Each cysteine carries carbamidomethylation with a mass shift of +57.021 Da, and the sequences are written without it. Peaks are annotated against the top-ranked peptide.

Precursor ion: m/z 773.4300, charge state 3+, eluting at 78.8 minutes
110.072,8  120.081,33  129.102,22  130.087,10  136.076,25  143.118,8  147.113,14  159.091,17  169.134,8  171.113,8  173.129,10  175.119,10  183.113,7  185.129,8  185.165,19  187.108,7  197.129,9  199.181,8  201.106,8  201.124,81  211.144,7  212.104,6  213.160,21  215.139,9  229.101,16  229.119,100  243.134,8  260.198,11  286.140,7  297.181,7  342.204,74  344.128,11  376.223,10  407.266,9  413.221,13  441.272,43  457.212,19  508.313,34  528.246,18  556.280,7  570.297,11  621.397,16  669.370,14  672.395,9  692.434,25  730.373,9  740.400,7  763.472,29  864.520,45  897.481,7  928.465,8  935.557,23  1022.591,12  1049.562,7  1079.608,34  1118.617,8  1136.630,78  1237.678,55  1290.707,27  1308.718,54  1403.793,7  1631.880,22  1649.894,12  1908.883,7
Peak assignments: 120.08 immonium F, 129.10 y1-H2O, 130.09 y1-NH3, 147.11 y1, 185.13 int. LA, 185.17 int. IV-CO, 197.13 int. IT-H2O, 201.11 int. PM-CO, 201.12 a2, 213.16 int. IV, 215.14 int. IT, 229.10 int. PM, 229.12 b2, 260.20 y2, 342.20 b3, 344.13 int. DPM, 407.27 y3, 413.22 int. PMLA, 441.27 b4, 457.21 int. IDPM, 508.31 y4, 621.40 y5, 692.43 y6, 763.47 y7, 864.52 y8, 897.48 b8, 935.56 y9, 1022.59 y10, 1079.61 y11, 1118.62 y12-H2O, 1136.63 y12, 1237.68 y13, 1290.71 y14-H2O, 1308.72 y14, 1403.79 y15-H2O, 1631.88 y17-H2O, 1649.89 y17
Putative peptide: DLIVIDPMLATGGSATAAITFLK 99%
Calculated monoisotopic mass: 2317.2603 Da
Matched intensity: 80%
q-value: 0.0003
Neutral mass: 2317.268 Da
Order not fixed by the main ion series: D1-L2, I5-D6, P7-M8

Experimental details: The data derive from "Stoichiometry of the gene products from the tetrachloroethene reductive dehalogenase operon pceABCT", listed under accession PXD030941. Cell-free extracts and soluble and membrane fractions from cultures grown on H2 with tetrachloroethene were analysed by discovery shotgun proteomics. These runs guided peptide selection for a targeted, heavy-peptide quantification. The peptides come from proteins digested with trypsin. Note that the instrument was Orbitrap Exploris 480.